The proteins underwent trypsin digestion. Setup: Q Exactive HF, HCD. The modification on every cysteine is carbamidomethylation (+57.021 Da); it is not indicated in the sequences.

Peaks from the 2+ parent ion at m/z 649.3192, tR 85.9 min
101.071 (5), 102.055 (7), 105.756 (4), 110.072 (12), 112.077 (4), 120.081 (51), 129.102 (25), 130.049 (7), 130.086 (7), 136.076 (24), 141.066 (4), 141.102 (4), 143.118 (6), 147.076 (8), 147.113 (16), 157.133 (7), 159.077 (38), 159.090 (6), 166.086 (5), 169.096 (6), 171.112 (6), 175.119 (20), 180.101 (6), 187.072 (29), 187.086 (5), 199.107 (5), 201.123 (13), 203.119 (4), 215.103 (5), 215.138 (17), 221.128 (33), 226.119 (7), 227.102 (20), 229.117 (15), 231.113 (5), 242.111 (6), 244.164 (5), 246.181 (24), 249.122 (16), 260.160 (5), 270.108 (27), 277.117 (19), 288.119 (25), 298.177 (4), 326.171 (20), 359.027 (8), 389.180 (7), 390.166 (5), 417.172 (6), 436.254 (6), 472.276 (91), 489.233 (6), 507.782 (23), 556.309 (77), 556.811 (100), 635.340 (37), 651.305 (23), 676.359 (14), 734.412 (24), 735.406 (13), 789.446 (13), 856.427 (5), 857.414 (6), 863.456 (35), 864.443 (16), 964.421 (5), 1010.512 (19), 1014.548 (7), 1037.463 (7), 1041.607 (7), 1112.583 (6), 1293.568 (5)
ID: DATFEVYPEVK, 99%
Precursor mass error: +0.0 ppm
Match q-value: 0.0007
Marked peaks:
m/z 147.113: y(1) +K
m/z 246.181: y(2) +V
m/z 472.276: y(4) +PE
m/z 635.340: y(5) +Y
m/z 734.412: y(6) +V
m/z 863.456: y(7) +E
m/z 1010.512: y(8) +F
m/z 187.072: b(2) +DA
m/z 288.119: b(3) +T
m/z 129.102: y(1)-H2O
m/z 130.086: y(1)-NH3
m/z 270.108: b(3)-H2O
m/z 417.172: b(4)-H2O
m/z 159.077: a(2)
m/z 326.171: internal PEV
m/z 390.166: internal YPE
m/z 489.233: internal EVYP
m/z 102.055: imm E
m/z 120.081: imm F
m/z 136.076: imm Y